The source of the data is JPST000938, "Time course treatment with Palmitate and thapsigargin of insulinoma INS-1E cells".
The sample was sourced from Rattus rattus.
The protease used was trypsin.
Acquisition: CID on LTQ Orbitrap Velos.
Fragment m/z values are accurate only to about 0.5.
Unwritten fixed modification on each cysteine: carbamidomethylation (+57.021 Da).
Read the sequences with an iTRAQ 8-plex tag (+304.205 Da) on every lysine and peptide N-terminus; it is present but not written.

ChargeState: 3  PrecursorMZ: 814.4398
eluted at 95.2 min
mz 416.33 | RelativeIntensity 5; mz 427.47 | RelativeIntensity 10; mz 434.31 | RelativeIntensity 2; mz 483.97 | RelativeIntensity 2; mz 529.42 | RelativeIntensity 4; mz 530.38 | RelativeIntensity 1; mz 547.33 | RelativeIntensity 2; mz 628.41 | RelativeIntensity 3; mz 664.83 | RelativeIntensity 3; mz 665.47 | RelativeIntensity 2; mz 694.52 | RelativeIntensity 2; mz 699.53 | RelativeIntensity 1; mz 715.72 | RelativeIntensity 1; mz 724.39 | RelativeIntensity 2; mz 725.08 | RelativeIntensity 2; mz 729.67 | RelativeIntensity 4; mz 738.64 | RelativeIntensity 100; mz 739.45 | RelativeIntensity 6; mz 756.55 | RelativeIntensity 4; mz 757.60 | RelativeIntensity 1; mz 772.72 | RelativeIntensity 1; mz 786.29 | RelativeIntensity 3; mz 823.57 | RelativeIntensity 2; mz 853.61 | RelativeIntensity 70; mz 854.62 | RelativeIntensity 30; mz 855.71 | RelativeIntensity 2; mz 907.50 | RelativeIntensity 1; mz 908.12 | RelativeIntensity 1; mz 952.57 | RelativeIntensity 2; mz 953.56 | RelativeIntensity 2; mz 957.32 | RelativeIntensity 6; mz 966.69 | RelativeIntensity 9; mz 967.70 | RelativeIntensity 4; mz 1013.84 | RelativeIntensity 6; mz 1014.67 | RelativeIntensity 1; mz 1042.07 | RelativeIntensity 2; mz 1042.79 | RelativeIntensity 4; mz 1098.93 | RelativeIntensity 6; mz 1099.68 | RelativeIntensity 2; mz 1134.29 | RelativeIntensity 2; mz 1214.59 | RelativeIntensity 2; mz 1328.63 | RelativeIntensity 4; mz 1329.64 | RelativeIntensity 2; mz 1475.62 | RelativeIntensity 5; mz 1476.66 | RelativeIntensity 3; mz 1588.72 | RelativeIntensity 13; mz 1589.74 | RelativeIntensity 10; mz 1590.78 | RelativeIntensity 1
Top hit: ELFEEFDNFLPGAVIGIAR
Assignment confidence: very strong
PTMs: only the fixed ones
Mass error: +1.3 ppm
Explained intensity: 84%
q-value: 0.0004
Protein match: Xyloside xylosyltransferase 1 (Xxylt1, D4ADL7)
What each peak is: 416.33 = y4; 529.42 = y5; 628.41 = y6; 699.53 = y7; 756.55 = y8; 853.61 = y9; 427.47 = y9++; 966.69 = y10; 434.31 = b1; 547.33 = b2; 952.57 = b5; 1214.59 = b7; 1328.63 = b8; 664.83 = b8++; 1475.62 = b9; 738.64 = b9++; 1588.72 = b10; 1013.84 = b15++; 530.38 = y5 isotope; 757.60 = y8 isotope; 854.62 = y9 isotope; 953.56 = b5 isotope; 967.70 = y10 isotope; 1329.64 = b8 isotope; 1476.66 = b9 isotope; 1589.74 = b10 isotope